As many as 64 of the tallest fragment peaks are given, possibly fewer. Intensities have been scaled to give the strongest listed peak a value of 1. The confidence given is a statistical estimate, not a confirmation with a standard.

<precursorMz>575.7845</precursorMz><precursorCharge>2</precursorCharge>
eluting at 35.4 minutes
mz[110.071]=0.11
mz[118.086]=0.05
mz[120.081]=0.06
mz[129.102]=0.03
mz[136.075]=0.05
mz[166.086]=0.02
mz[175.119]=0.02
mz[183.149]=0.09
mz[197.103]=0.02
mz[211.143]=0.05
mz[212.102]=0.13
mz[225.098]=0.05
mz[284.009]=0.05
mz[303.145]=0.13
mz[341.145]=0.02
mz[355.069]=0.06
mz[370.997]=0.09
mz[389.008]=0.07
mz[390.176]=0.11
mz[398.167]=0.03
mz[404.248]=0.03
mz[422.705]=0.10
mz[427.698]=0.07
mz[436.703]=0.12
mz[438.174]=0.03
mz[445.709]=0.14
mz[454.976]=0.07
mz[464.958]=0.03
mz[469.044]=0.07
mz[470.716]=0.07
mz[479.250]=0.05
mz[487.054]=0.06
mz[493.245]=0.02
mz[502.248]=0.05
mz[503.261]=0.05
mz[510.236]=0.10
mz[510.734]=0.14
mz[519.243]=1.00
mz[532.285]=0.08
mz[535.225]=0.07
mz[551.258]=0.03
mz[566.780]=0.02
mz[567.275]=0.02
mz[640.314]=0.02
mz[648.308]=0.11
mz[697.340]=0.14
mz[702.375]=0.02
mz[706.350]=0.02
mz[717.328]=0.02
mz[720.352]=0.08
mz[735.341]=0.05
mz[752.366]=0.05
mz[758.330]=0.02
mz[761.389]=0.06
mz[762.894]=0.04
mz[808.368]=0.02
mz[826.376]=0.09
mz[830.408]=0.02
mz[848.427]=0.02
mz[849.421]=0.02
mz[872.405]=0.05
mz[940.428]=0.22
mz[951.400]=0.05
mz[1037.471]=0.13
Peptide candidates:
#1 IPNEGHISHF | secure, 99%
Modified residues: none | Bond coverage: 9 of 9 | Source protein: Neural cell adhesion molecule L1-like protein (CHL1, O00533) | Species: Homo sapiens | Neutral mass: 1149.554 Da | Order not shown by the fragments: none
Explained peaks: 110.071 immonium H, 120.081 immonium F, 166.086 y1, 183.149 a2, 197.103 internal SH-CO, 211.143 b2, 212.102 internal PN, 225.098 internal SH, 303.145 y2, 341.145 internal PNE, 390.176 y3, 398.167 internal PNEG, 438.174 internal NEGH, 470.716 y8++, 493.245 b9++, 503.261 y4, 510.236 y9-H2O++, 510.734 y9-NH3++, 519.243 y9++, 535.225 internal PNEGH, 566.780 precursor-H2O++, 567.275 precursor-NH3++, 640.314 y5, 648.308 b6, 697.340 y6, 761.389 b7, 808.368 y7-H2O, 826.376 y7, 830.408 b8-H2O, 848.427 b8, 940.428 y8, 1037.471 y9

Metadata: Species sampled: Homo sapiens. Dissociation method: HCD.